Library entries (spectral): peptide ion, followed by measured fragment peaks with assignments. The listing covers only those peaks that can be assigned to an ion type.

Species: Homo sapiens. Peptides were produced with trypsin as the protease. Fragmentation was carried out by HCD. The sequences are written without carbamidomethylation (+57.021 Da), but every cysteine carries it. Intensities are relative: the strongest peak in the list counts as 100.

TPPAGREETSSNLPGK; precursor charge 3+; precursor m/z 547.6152
mz=127.087; h=2; label=int. PG-CO
mz=129.103; h=3; label=y1-H2O
mz=130.087; h=2; label=y1-NH3
mz=147.114; h=3; label=y1
mz=155.082; h=3; label=int. PG
mz=171.114; h=35; label=a2
mz=181.098; h=1; label=b2-H2O
mz=186.125; h=1; label=y2-H2O
mz=199.109; h=14; label=b2
mz=204.135; h=5; label=y2
mz=278.151; h=1; label=b3-H2O
mz=283.177; h=3; label=y3-H2O
mz=301.188; h=37; label=y3
mz=414.271; h=2; label=y4
mz=481.581; h=16; label=y14+++
mz=513.933; h=33; label=y15+++
mz=541.612; h=2; label=p-H2O+++
mz=615.349; h=1; label=y6
mz=637.822; h=3; label=y12++
mz=640.306; h=2; label=int. PAGREE
mz=673.343; h=10; label=y13++
mz=702.382; h=1; label=y7
mz=712.864; h=4; label=y14-H2O++
mz=713.359; h=6; label=y14-NH3++
mz=721.868; h=100; label=y14++
mz=770.395; h=3; label=y15++
Match probability: 99%